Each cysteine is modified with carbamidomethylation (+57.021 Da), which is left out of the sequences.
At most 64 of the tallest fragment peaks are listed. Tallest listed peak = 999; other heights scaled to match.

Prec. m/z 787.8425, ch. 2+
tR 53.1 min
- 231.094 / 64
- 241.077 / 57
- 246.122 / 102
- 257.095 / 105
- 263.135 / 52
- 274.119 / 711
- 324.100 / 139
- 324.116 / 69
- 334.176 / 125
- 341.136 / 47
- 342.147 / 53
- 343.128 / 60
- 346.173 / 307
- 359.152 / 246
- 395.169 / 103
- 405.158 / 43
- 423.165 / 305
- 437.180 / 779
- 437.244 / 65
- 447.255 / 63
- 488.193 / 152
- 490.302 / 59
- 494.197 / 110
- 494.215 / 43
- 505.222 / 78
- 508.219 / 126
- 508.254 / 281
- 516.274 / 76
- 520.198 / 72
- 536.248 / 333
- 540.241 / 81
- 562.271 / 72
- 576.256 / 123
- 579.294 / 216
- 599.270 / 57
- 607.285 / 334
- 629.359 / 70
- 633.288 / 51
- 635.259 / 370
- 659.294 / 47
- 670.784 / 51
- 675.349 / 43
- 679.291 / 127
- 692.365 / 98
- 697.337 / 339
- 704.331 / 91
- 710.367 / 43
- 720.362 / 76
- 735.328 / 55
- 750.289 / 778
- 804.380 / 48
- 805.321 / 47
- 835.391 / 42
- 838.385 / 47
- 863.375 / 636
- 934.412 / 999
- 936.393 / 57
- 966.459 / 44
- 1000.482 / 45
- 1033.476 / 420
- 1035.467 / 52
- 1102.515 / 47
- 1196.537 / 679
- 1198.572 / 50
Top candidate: LCYVALDFENEMA
Confidence: 99%
PTMs: only the fixed ones | Molecular formula: C69H103N15O23S2 | Calculated monoisotopic mass: 1573.6793 Da | Error: -5.6 ppm | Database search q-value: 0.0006 | Termini: one end was not made by the enzyme | Order not fixed by the main ion series: L1-C2, F8-A13
Interpreted peaks: 246.122 a2 | 274.119 b2 | 423.165 internal CYV | 437.180 b3 | 447.255 internal YVAL | 505.222 internal LDFE | 508.254 a4 | 520.198 internal FENE | 536.248 b4 | 607.285 b5 | 720.362 b6 | 835.391 b7

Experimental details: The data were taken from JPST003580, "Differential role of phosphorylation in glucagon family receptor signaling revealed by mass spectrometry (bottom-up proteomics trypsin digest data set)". The specimen is from Homo sapiens. Proteins were cut into peptides with trypsin.